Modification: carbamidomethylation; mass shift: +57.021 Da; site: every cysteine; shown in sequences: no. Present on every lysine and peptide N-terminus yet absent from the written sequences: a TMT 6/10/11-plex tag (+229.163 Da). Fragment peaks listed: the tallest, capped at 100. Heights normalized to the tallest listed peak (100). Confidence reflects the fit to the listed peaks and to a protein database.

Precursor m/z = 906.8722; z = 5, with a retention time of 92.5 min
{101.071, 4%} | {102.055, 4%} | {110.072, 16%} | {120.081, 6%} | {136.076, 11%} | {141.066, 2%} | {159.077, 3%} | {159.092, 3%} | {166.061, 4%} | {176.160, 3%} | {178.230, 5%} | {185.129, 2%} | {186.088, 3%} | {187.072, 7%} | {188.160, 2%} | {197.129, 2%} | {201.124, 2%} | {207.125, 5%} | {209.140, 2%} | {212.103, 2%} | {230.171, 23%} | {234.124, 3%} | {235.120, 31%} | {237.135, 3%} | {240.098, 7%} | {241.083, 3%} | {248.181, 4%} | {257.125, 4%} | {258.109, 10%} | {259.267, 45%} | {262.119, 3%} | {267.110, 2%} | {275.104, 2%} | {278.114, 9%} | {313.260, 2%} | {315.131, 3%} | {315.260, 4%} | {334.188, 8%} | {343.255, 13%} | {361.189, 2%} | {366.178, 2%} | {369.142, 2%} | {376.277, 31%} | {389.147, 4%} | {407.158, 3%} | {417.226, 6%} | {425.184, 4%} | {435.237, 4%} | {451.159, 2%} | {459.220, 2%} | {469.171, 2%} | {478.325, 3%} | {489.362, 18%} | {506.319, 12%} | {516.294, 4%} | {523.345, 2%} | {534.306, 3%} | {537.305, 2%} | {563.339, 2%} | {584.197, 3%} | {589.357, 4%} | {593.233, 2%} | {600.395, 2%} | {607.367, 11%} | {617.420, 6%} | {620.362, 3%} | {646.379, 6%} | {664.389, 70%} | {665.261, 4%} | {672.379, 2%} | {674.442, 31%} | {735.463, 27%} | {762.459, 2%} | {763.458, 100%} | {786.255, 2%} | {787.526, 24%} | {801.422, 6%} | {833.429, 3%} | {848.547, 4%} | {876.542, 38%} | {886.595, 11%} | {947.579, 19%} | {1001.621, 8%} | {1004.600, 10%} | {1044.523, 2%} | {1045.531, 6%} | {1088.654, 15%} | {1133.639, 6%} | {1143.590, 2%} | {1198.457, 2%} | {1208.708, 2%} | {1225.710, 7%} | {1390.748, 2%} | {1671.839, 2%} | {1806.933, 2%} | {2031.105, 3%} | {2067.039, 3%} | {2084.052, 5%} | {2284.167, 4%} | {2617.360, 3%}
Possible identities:
1. LYTGVLAGEQEYNFVPHVTVGQNLSDDEHSDVLGQLK (99%)
Chemical formula: C196[13C]8H315N49[15N]2O65; Bond coverage: 23 of 36; Measured neutral mass: 4529.325 Da
Fragment ions: immonium Q 101.07; immonium E 102.06; immonium H 110.07; immonium F 120.08; immonium Y 136.08; int. TG-H2O 141.07; int. TG 159.08; int. LA 185.13; int. GQ 186.09; int. GE 187.07; int. VP 197.13; int. VT 201.12; int. PH-CO 207.13; int. HV-CO 209.14; cleaved tag 230.17; int. NF-CO 234.12; int. PH 235.12; int. HV 237.14; int. EQ-H2O 240.10; int. EQ 258.11; int. NF 262.12; int. EH 267.11; int. YN 278.11; int. GEQ 315.13; a1 315.26; int. VPH 334.19; b1 343.26; int. NFV 361.19; y1 376.28; int. EYN-H2O 389.15; int. EYN 407.16; int. YNF 425.18; int. PHVT 435.24; int. DEHS 469.17; a2 478.33; y2 489.36; b2 506.32; int. PHVTV 534.31; b3-H2O 589.36; y3-NH3 600.40; b3 607.37; y3 617.42; b4-H2O 646.38; b4 664.39; y4 674.44; a5 735.46; b5 763.46; y5 787.53; a6 848.55; b6 876.54; y6 886.60; b7 947.58; y7 1001.62; b8 1004.60; y8 1088.65; b9 1133.64; y9 1225.71; b11 1390.75; y13 1671.84; y17-NH3 2067.04; y17 2084.05; y19 2284.17; y22 2617.36

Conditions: The sample was obtained from Bacillus subtilis PY79. Digested with trypsin. The data come from Orbitrap Fusion.